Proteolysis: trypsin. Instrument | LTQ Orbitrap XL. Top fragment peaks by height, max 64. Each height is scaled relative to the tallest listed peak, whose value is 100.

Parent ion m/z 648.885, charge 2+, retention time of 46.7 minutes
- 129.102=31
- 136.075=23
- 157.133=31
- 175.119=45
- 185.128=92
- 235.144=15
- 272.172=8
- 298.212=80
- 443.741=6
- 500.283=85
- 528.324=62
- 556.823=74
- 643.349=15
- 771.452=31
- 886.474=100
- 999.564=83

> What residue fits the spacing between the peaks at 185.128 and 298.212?
The match is leucine or isoleucine (L/I): gap 113.084, residue mass 113.084.

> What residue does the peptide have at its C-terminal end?
R, arginine.

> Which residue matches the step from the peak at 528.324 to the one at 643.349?
The distance between the peaks is 115.025, which fits the residue mass of aspartate (D), 115.027.

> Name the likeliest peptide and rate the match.
ALIIDKDKQPR 0.95; alternatively ALLIDKDKQPR 0.05

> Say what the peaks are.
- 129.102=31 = n/a
- 136.075=23 = n/a
- 157.133=31 = a2+
- 175.119=45 = y1+
- 185.128=92 = b2+
- 235.144=15 = n/a
- 272.172=8 = y2+
- 298.212=80 = b3+
- 443.741=6 = y7++
- 500.283=85 = y8++
- 528.324=62 = y4+
- 556.823=74 = y9++
- 643.349=15 = y5+
- 771.452=31 = y6+
- 886.474=100 = y7+
- 999.564=83 = y8+